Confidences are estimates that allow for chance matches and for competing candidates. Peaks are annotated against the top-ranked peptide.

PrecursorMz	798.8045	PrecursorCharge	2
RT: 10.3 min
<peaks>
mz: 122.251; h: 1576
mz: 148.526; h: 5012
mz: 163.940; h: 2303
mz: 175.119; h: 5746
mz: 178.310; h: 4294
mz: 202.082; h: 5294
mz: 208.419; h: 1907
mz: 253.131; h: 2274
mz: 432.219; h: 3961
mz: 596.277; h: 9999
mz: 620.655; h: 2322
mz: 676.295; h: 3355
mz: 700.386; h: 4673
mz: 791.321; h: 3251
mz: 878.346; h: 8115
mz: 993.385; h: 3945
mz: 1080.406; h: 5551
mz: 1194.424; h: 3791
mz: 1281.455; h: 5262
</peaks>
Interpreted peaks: {"y1": 175.119, "y3": 432.219, "y5": 676.295, "y6": 791.321, "y7": 878.346, "y9": 1080.406, "b2": 202.082}
Candidate: NSNSNSDSDEDEQR (very strong, 99%)
PTMs: none
Precursor mass error: +0.8 ppm
Backbone bonds with an ion: 7 of 13
From protein: RNA polymerase-associated protein CTR9 homolog (CTR9, Q6PD62)
Residues: 1036-1049
Observed mass: 1595.594 Da

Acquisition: Species sampled: Homo sapiens. Cleavage enzyme: trypsin. The mass spectrometer used was Orbitrap Fusion Lumos, with HCD as the fragmentation method.